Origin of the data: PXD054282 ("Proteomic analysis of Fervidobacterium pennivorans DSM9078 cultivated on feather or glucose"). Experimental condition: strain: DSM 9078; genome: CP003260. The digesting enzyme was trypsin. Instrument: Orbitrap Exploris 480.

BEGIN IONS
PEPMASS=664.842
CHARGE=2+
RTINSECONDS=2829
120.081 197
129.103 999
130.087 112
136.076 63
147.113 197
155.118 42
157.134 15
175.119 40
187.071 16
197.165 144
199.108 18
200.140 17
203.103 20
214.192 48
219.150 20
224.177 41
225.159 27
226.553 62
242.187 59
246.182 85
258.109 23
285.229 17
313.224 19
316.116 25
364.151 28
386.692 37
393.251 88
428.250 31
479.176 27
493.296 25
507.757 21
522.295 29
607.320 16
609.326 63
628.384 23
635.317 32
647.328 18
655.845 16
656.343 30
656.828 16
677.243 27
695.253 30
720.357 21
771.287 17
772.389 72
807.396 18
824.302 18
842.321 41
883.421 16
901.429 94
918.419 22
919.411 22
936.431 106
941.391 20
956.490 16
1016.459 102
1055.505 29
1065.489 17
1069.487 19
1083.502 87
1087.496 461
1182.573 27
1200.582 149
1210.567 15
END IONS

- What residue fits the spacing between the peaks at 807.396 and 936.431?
  A gap of 129.035 fits glutamate (E), residue mass 129.043.

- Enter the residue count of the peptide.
  11 residues long.

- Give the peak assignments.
  y1	147.11
y2	246.18
y3	393.25
y4	522.30
y5	609.33
y6	772.39
y7	901.43
y8	1016.46
y9	1087.50
y10	1200.58
b2	242.19
b3	313.22
b4	428.25
b6	720.36
b7	807.40
b8	936.43
b9	1083.50
b10	1182.57
y1-H2O	129.10
y1-NH3	130.09
y7-H2O	883.42
y9-H2O	1069.49
b2-H2O	224.18
b2-NH3	225.16
b8-H2O	918.42
b8-NH3	919.41
b9-H2O	1065.49
a2	214.19
a3	285.23
a9	1055.51
int AD	187.07
int ADE	316.12
int SEF	364.15
int ADEY	479.18
imm F	120.08
imm Y	136.08

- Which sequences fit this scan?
  - KIADEYSEFVK, 99%